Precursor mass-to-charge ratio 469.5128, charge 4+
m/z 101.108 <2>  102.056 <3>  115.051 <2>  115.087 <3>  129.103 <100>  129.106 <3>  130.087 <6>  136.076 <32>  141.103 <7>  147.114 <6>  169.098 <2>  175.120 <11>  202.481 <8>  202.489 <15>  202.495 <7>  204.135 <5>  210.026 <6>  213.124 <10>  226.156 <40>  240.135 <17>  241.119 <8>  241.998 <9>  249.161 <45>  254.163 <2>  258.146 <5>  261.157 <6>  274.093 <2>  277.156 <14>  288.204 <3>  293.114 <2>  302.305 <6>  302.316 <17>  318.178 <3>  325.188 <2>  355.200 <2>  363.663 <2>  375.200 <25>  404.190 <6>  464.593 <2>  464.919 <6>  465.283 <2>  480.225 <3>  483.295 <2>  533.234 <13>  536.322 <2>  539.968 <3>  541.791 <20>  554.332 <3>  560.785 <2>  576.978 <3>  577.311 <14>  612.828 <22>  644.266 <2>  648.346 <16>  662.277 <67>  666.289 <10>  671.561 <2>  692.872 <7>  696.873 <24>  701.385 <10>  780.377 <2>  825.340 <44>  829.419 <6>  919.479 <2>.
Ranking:
- KEPKPAAAPRPSGGGVGGGGK (prob. 99%)
Mods: none
Molecular formula: C80H135N27O25
Precursor error: +5.2 ppm
Bond coverage: 14 of 20
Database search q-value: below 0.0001
From protein: Mitochondrial inner membrane m-AAA protease component AFG3L2 (AFG3L2, Q2KJI7)
Position in protein: 98-118
Observed mass: 1874.022 Da
Order not shown by the fragments: K1-E2, P9-R10, P11-G15
Fragment assignments:
  101.11 a1
  102.06 immonium E
  129.10 y1-18
  130.09 y1-17
  147.11 y1
  169.10 b3-18^2
  204.14 y2
  240.14 b2-18
  241.12 b2-17
  258.15 b2
  261.16 y3
  318.18 y4
  355.20 b3
  375.20 y5
  464.92 y17^3
  465.28 b4-18
  483.30 b4
  536.32 int(PKPAAA)
  539.97 y19^3
  541.79 y13^2
  576.98 b20^3
  577.31 y14^2
  612.83 y15^2
  648.35 y16^2
  692.87 b15-17^2
  696.87 y17^2
  701.39 b15^2
  829.42 y11

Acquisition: The biological source of the sample is Bos taurus. Proteolytic enzyme: trypsin. MS used: Q Exactive.